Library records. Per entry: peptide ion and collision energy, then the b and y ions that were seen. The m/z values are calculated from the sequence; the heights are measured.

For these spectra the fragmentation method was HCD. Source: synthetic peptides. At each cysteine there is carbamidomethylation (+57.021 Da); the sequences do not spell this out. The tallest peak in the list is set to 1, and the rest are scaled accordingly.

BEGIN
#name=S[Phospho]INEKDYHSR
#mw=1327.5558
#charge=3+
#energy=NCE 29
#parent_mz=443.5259
mass/charge & Int. & annotation \\
175.119 & 0.11 & y1 \\
200.109 & 0.33 & y3++ \\
262.151 & 0.44 & y2 \\
281.640 & 0.99 & y4++ \\
339.154 & 0.05 & y5++ \\
399.210 & 0.40 & y3 \\
403.201 & 0.32 & y6++ \\
467.723 & 0.27 & y7++ \\
524.744 & 1.00 & y8++ \\
562.273 & 0.29 & y4 \\
581.286 & 0.10 & y9++ \\
677.300 & 0.47 & y5 \\
767.297 & 0.03 & b6 \\
805.395 & 0.15 & y6 \\
934.438 & 0.06 & y7 \\
END

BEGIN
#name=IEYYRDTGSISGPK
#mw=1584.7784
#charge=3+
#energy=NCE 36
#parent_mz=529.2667
mass/charge & Int. & annotation \\
147.113 & 0.05 & y1 \\
243.134 & 0.17 & b2 \\
244.166 & 0.29 & y2 \\
301.187 & 0.25 & y3 \\
388.219 & 0.24 & y4 \\
501.303 & 0.02 & y5 \\
509.270 & 0.03 & y10++ \\
588.335 & 0.02 & y6 \\
590.801 & 0.14 & y11++ \\
645.357 & 0.06 & y7 \\
672.333 & 1.00 & y12++ \\
736.854 & 0.78 & y13++ \\
746.404 & 0.06 & y8 \\
861.431 & 0.07 & y9 \\
1085.490 & 0.04 & b9 \\
END

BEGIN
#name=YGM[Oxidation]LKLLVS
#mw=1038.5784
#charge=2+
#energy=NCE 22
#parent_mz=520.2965
mass/charge & Int. & annotation \\
106.050 & 0.29 & y1 \\
205.118 & 0.57 & y2 \\
221.092 & 0.08 & b2 \\
368.127 & 0.16 & b3 \\
410.254 & 0.14 & y7++ \\
418.241 & 0.31 & b7++ \\
438.765 & 0.04 & y8++ \\
467.775 & 1.00 & b8++ \\
481.212 & 0.15 & b4 \\
559.381 & 0.11 & y5 \\
609.307 & 0.08 & b5 \\
672.465 & 0.14 & y6 \\
722.391 & 0.11 & b6 \\
819.501 & 0.08 & y7 \\
835.475 & 0.92 & b7 \\
876.522 & 0.10 & y8 \\
934.543 & 0.39 & b8 \\
END

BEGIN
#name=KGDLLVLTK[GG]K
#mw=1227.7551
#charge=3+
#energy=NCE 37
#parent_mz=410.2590
mass/charge & Int. & annotation \\
147.113 & 0.12 & y1 \\
186.124 & 0.08 & b2 \\
301.151 & 0.51 & b3 \\
302.195 & 0.01 & y4++ \\
389.251 & 0.79 & y2 \\
414.235 & 1.00 & b4 \\
490.298 & 0.89 & y3 \\
527.319 & 0.91 & b5 \\
603.382 & 0.58 & y4 \\
626.387 & 0.27 & b6 \\
702.451 & 0.11 & y5 \\
739.471 & 0.02 & b7 \\
END

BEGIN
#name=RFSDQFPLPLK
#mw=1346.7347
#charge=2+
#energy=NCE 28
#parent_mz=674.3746
mass/charge & Int. & annotation \\
147.113 & 0.16 & y1 \\
260.197 & 0.04 & y2 \\
357.250 & 0.72 & y3 \\
391.185 & 0.03 & b6++ \\
439.711 & 0.16 & b7++ \\
470.334 & 0.02 & y4 \\
496.253 & 0.04 & b8++ \\
506.236 & 0.22 & b4 \\
544.780 & 0.05 & b9++ \\
567.386 & 0.11 & y5 \\
634.294 & 0.07 & b5 \\
714.455 & 0.01 & y6 \\
781.363 & 0.32 & b6 \\
842.513 & 0.08 & y7 \\
878.416 & 0.03 & b7 \\
991.500 & 1.00 & b8 \\
1191.641 & 0.02 & y10 \\
1201.636 & 0.16 & b10 \\
END

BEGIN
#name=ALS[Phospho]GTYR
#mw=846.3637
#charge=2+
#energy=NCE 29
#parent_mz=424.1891
mass/charge & Int. & annotation \\
175.119 & 0.93 & y1 \\
185.128 & 0.65 & b2 \\
338.182 & 0.27 & y2 \\
388.671 & 0.16 & y6++ \\
439.230 & 0.18 & y3 \\
496.251 & 1.00 & y4 \\
663.250 & 0.66 & y5 \\
END

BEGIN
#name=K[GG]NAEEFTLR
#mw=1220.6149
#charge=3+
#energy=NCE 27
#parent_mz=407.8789
mass/charge & Int. & annotation \\
175.119 & 0.36 & y1 \\
195.129 & 0.06 & y3++ \\
268.663 & 0.08 & y4++ \\
288.203 & 0.39 & y2 \\
357.188 & 0.25 & b2 \\
389.251 & 1.00 & y3 \\
428.225 & 0.36 & b3 \\
536.319 & 0.88 & y4 \\
557.268 & 0.28 & b4 \\
665.362 & 0.82 & y5 \\
686.310 & 0.27 & b5 \\
794.404 & 0.15 & y6 \\
833.379 & 0.04 & b6 \\
END

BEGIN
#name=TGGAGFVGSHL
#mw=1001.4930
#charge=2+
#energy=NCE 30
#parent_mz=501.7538
mass/charge & Int. & annotation \\
132.102 & 0.56 & y1 \\
159.076 & 0.60 & b2 \\
216.098 & 1.00 & b3 \\
269.161 & 0.41 & y2 \\
287.135 & 0.23 & b4 \\
330.179 & 0.05 & y6++ \\
344.156 & 0.06 & b5 \\
356.193 & 0.14 & y3 \\
394.208 & 0.02 & y8++ \\
413.214 & 0.72 & y4 \\
422.719 & 0.02 & y9++ \\
436.206 & 0.03 & b10++ \\
451.230 & 0.03 & y10++ \\
491.225 & 0.09 & b6 \\
512.283 & 0.67 & y5 \\
590.293 & 0.02 & b7 \\
659.351 & 0.32 & y6 \\
716.373 & 0.95 & y7 \\
787.410 & 0.22 & y8 \\
844.431 & 0.50 & y9 \\
901.453 & 0.28 & y10 \\
END

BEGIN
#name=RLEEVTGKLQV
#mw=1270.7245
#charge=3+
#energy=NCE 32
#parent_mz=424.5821
mass/charge & Int. & annotation \\
118.086 & 0.10 & y1 \\
246.145 & 0.03 & y2 \\
270.192 & 0.09 & b2 \\
359.229 & 0.02 & y3 \\
364.701 & 0.03 & b6++ \\
399.235 & 0.30 & b3 \\
487.324 & 0.03 & y4 \\
513.801 & 0.02 & b9++ \\
528.278 & 1.00 & b4 \\
544.345 & 0.14 & y5 \\
627.346 & 0.17 & b5 \\
645.393 & 0.16 & y6 \\
728.394 & 0.01 & b6 \\
785.415 & 0.04 & b7 \\
913.510 & 0.01 & b8 \\
END